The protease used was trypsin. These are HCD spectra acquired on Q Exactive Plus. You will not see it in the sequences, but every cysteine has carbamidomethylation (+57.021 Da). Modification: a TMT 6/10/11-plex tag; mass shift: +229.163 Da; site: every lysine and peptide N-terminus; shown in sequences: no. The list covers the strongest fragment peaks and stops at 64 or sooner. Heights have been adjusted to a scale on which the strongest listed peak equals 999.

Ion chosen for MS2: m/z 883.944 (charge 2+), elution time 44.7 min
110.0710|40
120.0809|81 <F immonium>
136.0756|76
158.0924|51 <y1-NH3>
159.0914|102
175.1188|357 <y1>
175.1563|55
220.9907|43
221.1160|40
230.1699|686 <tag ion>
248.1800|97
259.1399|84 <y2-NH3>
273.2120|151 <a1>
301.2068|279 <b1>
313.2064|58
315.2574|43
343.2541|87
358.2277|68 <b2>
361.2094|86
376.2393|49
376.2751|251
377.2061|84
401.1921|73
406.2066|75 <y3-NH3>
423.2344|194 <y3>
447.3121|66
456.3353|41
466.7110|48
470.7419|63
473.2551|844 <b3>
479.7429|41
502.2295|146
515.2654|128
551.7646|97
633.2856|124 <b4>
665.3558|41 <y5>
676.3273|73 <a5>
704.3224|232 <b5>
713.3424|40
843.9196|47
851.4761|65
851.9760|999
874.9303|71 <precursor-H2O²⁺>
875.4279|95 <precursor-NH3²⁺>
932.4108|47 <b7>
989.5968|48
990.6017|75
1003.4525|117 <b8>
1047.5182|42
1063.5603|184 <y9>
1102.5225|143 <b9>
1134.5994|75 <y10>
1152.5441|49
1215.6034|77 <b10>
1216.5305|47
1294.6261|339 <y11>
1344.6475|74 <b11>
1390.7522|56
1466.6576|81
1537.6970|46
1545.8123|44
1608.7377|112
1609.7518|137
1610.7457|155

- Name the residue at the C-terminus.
  R, that is, arginine.

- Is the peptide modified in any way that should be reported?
  No.

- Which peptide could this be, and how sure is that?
  AGDCAPMAVIEFTR
Posterior probability: 0.99